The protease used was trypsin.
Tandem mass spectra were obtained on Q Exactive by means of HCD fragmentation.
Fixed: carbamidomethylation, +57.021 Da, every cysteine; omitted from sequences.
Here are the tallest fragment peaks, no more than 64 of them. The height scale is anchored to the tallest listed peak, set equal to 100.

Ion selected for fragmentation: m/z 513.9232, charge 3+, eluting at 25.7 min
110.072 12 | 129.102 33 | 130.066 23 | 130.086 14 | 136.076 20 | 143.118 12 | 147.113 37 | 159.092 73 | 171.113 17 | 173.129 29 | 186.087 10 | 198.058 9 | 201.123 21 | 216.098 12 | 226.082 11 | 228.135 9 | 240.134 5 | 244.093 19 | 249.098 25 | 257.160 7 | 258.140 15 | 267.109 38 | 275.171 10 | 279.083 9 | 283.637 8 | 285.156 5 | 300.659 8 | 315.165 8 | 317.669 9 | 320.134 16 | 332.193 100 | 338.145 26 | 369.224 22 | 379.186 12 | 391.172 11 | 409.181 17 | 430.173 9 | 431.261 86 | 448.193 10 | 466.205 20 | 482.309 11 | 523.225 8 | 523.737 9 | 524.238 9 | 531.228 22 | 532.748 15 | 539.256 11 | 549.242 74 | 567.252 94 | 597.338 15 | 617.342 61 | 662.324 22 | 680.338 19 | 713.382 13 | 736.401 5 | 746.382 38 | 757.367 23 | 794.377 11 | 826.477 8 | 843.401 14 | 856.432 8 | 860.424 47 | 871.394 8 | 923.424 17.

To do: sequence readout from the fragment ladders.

Precursor (3+) at m/z 513.9232: neutral mass 1538.748 Da.

y series, C-terminal end first, starting from the mass of water plus a proton (19.018):
y1 147.113: +128.095 = K
y2 275.171: +128.058 = Q
y3 332.193: +57.022 = G
y4 431.261: +99.068 = V
y5 617.342: +186.081 = W
y6 746.382: +129.040 = E
y7 860.424: +114.042 = N
Last y ion to MH+: 679.33 = a gap of unknown composition

b ladder, read from the N-terminal end, beginning with a proton (1.007):
b2 267.109: +266.102 = a mass that would fit E + H
b3 338.145: +71.036 = A
b4 409.181: +71.036 = A
b5 466.205: +57.024 = G
b6 567.252: +101.047 = T
b7 680.338: +113.086 = L/I
b8 794.377: +114.039 = N
b9 923.424: +129.047 = E

From these steps alone: [266.102]AAGTLNEWVGQK. Read L as L or I.

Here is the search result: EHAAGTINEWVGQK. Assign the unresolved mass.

266.102 Da is EH, whose residues add up to 266.102.
The whole peptide comes to 1538.748 Da, against 1538.748 measured.

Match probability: 99%
Annotated peaks: 332.193 = y3, 567.252 = b6, 431.261 = y4, 549.242 = b6-H2O, 159.092 = imm(W), 617.342 = y5, 860.424 = y7, 267.109 = b2, 746.382 = y6, 147.113 = y1, 129.102 = y1-H2O, 338.145 = b3, 249.098 = b2-H2O, 662.324 = b7-H2O, 466.205 = b5, 244.093 = NE internal, 680.338 = b7, 409.181 = b4, 923.424 = b9, 320.134 = b3-H2O, 130.086 = y1-NH3, 843.401 = y7-NH3, 110.072 = imm(H), 216.098 = NE-CO internal, 391.172 = b4-H2O, 226.082 = NE-H2O internal, 539.256 = a6, 794.377 = b8, 186.087 = GQ internal, 448.193 = b5-H2O, 275.171 = y2, 228.135 = IN internal, 430.173 = NEW internal, 300.659 = y5-NH3++, 315.165 = y3-NH3, 257.160 = y2-H2O, 285.156 = VGQ internal